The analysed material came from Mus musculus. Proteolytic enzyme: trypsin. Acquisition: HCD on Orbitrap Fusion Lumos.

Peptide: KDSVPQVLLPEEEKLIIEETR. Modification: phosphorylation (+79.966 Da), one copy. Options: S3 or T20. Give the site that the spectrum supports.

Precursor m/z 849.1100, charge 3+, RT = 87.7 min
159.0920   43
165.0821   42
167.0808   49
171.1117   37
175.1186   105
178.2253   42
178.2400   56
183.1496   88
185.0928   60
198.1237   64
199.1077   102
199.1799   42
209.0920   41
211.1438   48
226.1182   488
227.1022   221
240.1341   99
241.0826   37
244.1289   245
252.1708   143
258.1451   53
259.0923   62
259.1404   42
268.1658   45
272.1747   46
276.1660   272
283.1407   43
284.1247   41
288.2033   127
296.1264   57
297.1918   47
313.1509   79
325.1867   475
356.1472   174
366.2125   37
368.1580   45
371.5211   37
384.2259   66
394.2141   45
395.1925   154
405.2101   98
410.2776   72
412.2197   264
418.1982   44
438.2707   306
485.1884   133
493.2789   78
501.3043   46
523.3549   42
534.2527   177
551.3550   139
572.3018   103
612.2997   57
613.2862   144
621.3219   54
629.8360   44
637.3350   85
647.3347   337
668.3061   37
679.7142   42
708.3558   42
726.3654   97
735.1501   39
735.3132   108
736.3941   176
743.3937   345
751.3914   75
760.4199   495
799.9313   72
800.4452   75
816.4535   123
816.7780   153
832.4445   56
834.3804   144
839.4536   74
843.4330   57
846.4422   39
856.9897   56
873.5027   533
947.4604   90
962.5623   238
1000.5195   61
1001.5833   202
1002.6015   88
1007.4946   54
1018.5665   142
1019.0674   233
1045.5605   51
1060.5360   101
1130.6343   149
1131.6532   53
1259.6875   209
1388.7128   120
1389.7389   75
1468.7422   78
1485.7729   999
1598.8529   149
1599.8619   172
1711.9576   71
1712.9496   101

The fragment evidence, y6 at 760.4199, y7 at 873.5027 and y12 at 1485.7729, agrees with S3 but not with T20. The modification is on S3: KDS[Phospho]VPQVLLPEEEKLIIEETR.

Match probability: 0.99
What each peak is: 175.1186 [y1], 183.1496 [LP-CO internal], 211.1438 [LP internal], 226.1182 [b2-H2O], 227.1022 [b2-NH3], 240.1341 [EK-H2O internal], 241.0826 [EE-H2O internal], 244.1289 [b2], 258.1451 [EK internal], 259.0923 [EE internal], 259.1404 [y2-NH3], 276.1660 [y2], 313.1509 [b3-H3PO4], 325.1867 [VPQ internal], 356.1472 [PEE internal], 368.1580 [b6++], 405.2101 [y3], 412.2197 [b4-H3PO4], 438.2707 [PQVL internal], 485.1884 [PEEE internal], 501.3043 [y8++], 534.2527 [y4], 551.3550 [PQVLL internal], 613.2862 [PEEEK internal], 637.3350 [b6-H3PO4], 647.3347 [y5], 708.3558 [b12++], 726.3654 [PEEEKL internal], 735.3132 [b6], 736.3941 [b7-H3PO4], 743.3937 [y12++], 760.4199 [y6], 799.9313 [y13++], 816.4535 [prec-H3PO4+++], 834.3804 [b7], 843.4330 [prec-NH3+++], 873.5027 [y7], 947.4604 [b8], 962.5623 [b9-H3PO4], 1001.5833 [y8], 1018.5665 [y17++], 1019.0674 [y17++ isotope], 1060.5360 [b9], 1130.6343 [y9], 1259.6875 [y10], 1388.7128 [y11], 1468.7422 [y12-NH3], 1485.7729 [y12], 1598.8529 [y13], 1599.8619 [y13 isotope], 1711.9576 [y14], 1712.9496 [y14 isotope]